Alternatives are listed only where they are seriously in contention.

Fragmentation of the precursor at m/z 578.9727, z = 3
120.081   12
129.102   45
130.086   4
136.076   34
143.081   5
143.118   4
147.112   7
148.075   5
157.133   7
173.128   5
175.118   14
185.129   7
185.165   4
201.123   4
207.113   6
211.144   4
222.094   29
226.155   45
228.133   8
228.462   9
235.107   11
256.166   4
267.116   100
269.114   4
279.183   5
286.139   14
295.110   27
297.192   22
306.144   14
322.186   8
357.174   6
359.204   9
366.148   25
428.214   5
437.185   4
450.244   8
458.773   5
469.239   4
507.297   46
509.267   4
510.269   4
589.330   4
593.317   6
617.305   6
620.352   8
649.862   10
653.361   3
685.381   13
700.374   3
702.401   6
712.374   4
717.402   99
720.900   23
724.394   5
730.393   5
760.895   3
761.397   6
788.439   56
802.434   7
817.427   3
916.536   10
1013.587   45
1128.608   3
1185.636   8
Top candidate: MYAALGDPKAPGLGAFR - very high, 99%
PTMs: none | Formula: C79H123N21O21S | Precursor error: +2.3 ppm | Intensity explained: 80%
Identified fragments: imm. F 120.08; imm. Y 136.08; int AA 143.08; int AL-CO 157.13; y1 175.12; int AL 185.13; int YA-CO 207.11; int PK 226.16; int GLG 228.13; int YA 235.11; int AAL 256.17; a2 267.12; int LGD 286.14; b2 295.11; int PKA 297.19; int YAA 306.14; y2 322.19; int ALGD 357.17; y7^2+ 359.20; b3 366.15; b4 437.19; y4 450.24; y9^2+ 458.77; y10^2+ 507.30; y12^2+ 593.32; y6 620.35; y13^2+ 649.86; y14^2+ 685.38; y7-NH3 700.37; y7 717.40; y15^2+ 720.90; y8 788.44; y16^2+ 802.43; y9 916.54; y10 1013.59; y11 1128.61; y12 1185.64

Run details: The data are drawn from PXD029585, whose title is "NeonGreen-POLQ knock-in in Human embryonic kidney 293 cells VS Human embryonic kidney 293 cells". Organism: Homo sapiens. Conditions of this sample: strain: HEK-293T; material: nuclear extract; extract: mNeonGreen-Trap immunoprecipitation. enzyme=trypsin. The instrument in this experiment was Orbitrap Exploris 480; ions were fragmented by HCD.